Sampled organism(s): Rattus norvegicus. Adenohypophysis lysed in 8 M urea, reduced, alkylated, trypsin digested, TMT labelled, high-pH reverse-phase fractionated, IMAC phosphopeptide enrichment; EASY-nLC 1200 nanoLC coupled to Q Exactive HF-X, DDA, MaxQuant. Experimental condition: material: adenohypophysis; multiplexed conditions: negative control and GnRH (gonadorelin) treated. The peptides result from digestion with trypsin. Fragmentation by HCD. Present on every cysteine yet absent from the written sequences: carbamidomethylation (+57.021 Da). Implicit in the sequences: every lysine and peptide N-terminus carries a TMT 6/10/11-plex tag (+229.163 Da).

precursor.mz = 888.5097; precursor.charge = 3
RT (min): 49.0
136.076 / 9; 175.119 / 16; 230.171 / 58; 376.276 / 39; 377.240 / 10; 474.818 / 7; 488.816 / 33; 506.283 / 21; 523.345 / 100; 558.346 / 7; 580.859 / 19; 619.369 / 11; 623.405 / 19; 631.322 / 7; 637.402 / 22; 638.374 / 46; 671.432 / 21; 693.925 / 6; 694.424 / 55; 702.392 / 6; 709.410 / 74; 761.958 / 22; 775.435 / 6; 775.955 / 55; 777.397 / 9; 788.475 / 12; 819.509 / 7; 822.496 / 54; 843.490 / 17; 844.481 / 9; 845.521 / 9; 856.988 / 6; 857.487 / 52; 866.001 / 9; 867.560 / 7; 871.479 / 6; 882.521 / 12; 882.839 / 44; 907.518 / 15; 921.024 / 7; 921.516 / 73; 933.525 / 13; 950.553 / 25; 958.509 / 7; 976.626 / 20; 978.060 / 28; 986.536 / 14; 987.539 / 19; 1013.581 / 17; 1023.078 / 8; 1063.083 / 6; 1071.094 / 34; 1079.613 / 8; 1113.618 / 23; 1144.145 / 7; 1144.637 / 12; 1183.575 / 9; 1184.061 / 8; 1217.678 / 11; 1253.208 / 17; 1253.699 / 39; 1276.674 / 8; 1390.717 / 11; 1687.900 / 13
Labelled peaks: y1 = 376.276; y2 = 523.345; y3 = 638.374; y4 = 709.410; y5 = 822.496; y6 = 950.553; y7 = 1113.618; y8 = 1276.674; y9 = 1390.717; y12 = 1687.900; y13(2+) = 1023.078; y14(2+) = 1079.613; y15(2+) = 1144.145; b1 = 377.240; b2 = 506.283; b3 = 619.369; b4 = 976.626; b4(2+) = 488.816; b6(2+) = 580.859; b7(2+) = 637.402; b8(2+) = 694.424; b9(2+) = 775.955; b10(2+) = 857.487; b11(2+) = 921.516; b12(2+) = 978.060; b13(2+) = 1013.581; b14(2+) = 1071.094; y6-NH3 = 933.525; prec-NH3(3+) = 882.839; imm. Y = 136.076; whole tag = 230.171; y15(2+) isotope = 1144.637
Hits:
* FEIKPSINYYQLADFK (99%)
Elemental formula: C119[13C]12H198N23[15N]3O32
Monoisotopic mass: 2662.4979 Da
Bond coverage: 14 of 15
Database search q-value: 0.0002
Order not fixed by the main ion series: P5-S6